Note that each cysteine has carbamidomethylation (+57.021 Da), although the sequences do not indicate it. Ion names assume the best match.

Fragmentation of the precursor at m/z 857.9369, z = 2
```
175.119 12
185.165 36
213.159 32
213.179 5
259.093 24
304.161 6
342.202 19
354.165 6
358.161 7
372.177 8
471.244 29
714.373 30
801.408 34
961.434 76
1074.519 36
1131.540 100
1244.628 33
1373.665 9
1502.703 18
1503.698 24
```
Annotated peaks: 175.119 is y1, 304.161 is y2, 714.373 is y6, 801.408 is y7, 961.434 is y8, 1074.519 is y9, 1131.540 is y10, 1244.628 is y11, 1373.665 is y12, 1502.703 is y13, 213.159 is b2, 342.202 is b3, 471.244 is b4, 185.165 is a2, 259.093 is int EE, 354.165 is int EEL-H2O, 358.161 is int VEE, 372.177 is int EEL, 1503.698 is y13 iso1
Peptide matches: {"LVEELGLCSPALEER": "very strong"}
Molecular formula: C73H123N19O26S; Source protein: P-type Zn(2+) transporter (PA3690, Q9HXV0); Location: 521-535; Order taken from the database: L1-V2, P10-E13

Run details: The sample under study is from Pseudomonas aeruginosa PAO1. Conditions of this sample: material: cells; medium: M9 minimal medium; time: 16 h (mid-log phase). Protease used: trypsin. Run on Q Exactive.